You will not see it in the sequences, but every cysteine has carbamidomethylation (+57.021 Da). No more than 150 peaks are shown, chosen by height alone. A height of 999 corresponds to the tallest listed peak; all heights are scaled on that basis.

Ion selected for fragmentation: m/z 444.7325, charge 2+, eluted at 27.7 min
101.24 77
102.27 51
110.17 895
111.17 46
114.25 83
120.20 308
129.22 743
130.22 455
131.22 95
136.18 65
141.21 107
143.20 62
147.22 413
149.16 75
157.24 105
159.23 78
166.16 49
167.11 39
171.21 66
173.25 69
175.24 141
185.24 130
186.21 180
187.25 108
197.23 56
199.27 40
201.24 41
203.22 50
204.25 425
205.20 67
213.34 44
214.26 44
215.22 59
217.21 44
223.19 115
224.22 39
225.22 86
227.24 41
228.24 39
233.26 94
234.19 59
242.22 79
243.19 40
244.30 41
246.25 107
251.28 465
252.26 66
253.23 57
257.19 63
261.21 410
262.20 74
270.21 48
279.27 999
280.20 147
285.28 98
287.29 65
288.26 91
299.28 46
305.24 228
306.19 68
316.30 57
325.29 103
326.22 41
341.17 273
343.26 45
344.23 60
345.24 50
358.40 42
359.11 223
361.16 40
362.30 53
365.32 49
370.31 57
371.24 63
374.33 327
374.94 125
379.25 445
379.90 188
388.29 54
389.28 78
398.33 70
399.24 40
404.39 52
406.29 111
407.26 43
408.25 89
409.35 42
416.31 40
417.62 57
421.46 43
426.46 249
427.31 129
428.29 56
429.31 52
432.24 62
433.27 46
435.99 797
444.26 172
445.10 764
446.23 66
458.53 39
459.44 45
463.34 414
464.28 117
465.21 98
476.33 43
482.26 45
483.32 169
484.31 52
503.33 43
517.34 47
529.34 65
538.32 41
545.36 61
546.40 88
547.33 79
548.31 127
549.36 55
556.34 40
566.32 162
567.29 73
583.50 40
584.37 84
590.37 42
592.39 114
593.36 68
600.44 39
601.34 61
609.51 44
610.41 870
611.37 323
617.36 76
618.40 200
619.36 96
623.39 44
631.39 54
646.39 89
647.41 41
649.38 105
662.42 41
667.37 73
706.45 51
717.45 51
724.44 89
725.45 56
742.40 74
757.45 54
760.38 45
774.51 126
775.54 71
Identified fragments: 147.22 [y1 +K], 204.25 [y2 +G], 305.24 [y3 +T], 406.29 [y4 +T], 463.34 [y5 +G], 610.41 [y6 +F], 374.33 [y7^2 +H], 279.27 [b2 +[Formyl]-IH], 483.32 [b4 +FG], 584.37 [b5 +T], 742.40 [b7 +TG], 129.22 [y1-H2O], 186.21 [y2-H2O], 287.29 [y3-H2O], 288.26 [y3-NH3], 388.29 [y4-H2O], 592.39 [y6-H2O], 261.21 [b2-H2O], 408.25 [b3-H2O], 566.32 [b5-H2O], 667.37 [b6-H2O], 724.44 [b7-H2O], 114.25 [a1], 251.28 [a2], 398.33 [a3], 435.99 [precursor-H2O^2], 110.17 [Imm-H], 120.20 [Imm-F], 464.28 [y5 13C], 484.31 [b4 13C], 567.29 [b5-H2O 13C], 611.37 [y6 13C]
Matches:
* [Formyl]-IHFGTTGK (prob. 85%)
Calculated mass: 887.4501 Da; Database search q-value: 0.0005; Observed mass: 887.450 Da; Residues the ladder does not order: none

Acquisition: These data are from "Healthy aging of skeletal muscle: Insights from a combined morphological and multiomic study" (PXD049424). The origin of the sample is Homo sapiens. Conditions of this sample: material: skeletal muscle biopsy; clinical group: healthy (no neuromuscular disorder); extract: whole tissue protein lysate, tryptic digest. Enzymatic digestion was performed using trypsin. MS instrument: Orbitrap Fusion Lumos | fragmentation: HCD. Fragment masses are of low resolution, good to about 0.5 m/z.